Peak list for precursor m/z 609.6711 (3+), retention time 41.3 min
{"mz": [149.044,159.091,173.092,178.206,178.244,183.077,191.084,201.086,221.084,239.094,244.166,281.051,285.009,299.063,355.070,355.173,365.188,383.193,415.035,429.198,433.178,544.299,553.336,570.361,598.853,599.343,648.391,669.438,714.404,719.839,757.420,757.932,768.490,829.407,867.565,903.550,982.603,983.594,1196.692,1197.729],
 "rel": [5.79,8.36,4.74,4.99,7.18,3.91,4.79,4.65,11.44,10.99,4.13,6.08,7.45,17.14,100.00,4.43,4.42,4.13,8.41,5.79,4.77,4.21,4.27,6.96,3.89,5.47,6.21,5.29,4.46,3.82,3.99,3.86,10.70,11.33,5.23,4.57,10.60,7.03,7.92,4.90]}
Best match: EALSMVDVDVVVKPTPK
Probability: 99%
Elemental formula: C81H139N19O26S; Theoretical neutral mass: 1825.9859 Da; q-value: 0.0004; Precursor neutral mass: 1825.991 Da; Order not fixed by the main ion series: E1-A2, S4-M5, D7-V8, K13-T15, P16-K17
Ion assignments: y7 768.490; y9 982.603; y11 1196.692; y5 570.361; y12++ 648.391; internal VDVD 429.198; y6 669.438; y8 867.565; internal SMVD 433.178; a2 173.092; b2 201.086; y5-NH3 553.336; b4-H2O 383.193; y2 244.166; y14++ 757.420; b2-H2O 183.077; y11++ 598.853

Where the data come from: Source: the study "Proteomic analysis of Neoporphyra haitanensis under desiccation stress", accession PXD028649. The biological source of the sample is Pyropia haitanensis. The sample: material: thalli; treatment: hydrated (control). Proteolysis was carried out with trypsin. Instrument: Orbitrap Fusion Lumos; fragmentation: HCD.